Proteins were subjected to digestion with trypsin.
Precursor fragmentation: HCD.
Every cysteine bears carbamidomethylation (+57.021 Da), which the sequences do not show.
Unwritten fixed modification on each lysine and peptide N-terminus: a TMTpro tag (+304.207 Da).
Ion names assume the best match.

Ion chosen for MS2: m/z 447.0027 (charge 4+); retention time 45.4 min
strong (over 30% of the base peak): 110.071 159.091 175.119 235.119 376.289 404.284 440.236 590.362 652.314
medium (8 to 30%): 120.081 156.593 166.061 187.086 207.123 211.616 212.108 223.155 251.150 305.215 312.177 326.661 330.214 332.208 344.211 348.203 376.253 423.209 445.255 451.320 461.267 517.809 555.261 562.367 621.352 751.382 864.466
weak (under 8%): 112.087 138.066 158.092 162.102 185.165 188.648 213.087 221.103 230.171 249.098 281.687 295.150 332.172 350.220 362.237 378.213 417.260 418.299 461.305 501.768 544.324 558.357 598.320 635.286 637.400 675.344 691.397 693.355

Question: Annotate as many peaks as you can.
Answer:
175.119 y1
312.177 y2
156.593 y2^2
440.236 y3
555.261 y4
652.314 y5
326.661 y5^2
751.382 y6
864.466 y7
598.320 y10^2
404.284 b1
590.362 b2
461.267 b5^2
517.809 b6^2
158.092 y1-NH3
295.150 y2-NH3
423.209 y3-NH3
212.108 y3-NH3^2
635.286 y5-NH3
376.289 a1
562.367 a2
207.123 int. PH-CO
213.087 int. PD
223.155 int. HL-CO
235.119 int. PH
251.150 int. HL
332.172 int. PPH
348.203 int. PHL
350.220 int. HLV
445.255 int. PPHL
544.324 int. PPHLV
110.071 imm. H
112.087 imm. R-NH3
159.091 imm. W
305.215 tag ion

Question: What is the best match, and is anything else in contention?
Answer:
* VWPPHLVPDQHR (prob. 0.99)

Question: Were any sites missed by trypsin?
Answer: None.